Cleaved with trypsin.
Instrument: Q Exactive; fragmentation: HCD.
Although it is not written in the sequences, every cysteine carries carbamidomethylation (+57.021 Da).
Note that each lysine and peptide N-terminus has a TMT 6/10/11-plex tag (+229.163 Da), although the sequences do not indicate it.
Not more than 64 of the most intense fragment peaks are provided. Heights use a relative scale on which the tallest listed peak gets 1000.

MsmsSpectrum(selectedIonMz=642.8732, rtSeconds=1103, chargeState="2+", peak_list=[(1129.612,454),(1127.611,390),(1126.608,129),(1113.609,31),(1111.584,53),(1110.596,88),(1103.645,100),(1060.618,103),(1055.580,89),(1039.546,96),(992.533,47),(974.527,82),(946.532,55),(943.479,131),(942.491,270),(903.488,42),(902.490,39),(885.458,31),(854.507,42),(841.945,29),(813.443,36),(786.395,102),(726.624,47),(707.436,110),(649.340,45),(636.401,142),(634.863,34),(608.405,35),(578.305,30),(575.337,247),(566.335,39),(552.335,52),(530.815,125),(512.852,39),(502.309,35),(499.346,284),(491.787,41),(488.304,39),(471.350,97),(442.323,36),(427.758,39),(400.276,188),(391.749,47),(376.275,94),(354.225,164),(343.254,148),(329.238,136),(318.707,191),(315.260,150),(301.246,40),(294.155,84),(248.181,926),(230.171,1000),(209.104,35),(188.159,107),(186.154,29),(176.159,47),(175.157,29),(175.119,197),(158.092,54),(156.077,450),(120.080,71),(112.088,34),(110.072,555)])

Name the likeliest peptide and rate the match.
IGVHAFQQR (99%)

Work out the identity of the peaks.
230.171 is cleaved tag; 110.072 is H immonium; 499.346 is b3; 942.491 is y8; 175.119 is y1; 318.707 is b4^2+; 400.276 is b2; 354.225 is b5^2+; 315.260 is a1; 343.254 is b1; 636.401 is b4; 707.436 is b5; 786.395 is y6; 471.350 is a3; 294.155 is int. GVH; 120.080 is F immonium; 158.092 is y1-NH3; 649.340 is y5; 854.507 is b6; 491.787 is b7^2+; 427.758 is b6^2+; 608.405 is a4; 112.088 is R-NH3 immonium; 885.458 is y7; 578.305 is y4

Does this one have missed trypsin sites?
No missed cleavages.

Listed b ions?
b1, b2, b3, b4, b5, b6 and b7.

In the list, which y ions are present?
y1, y4, y5, y6, y7 and y8.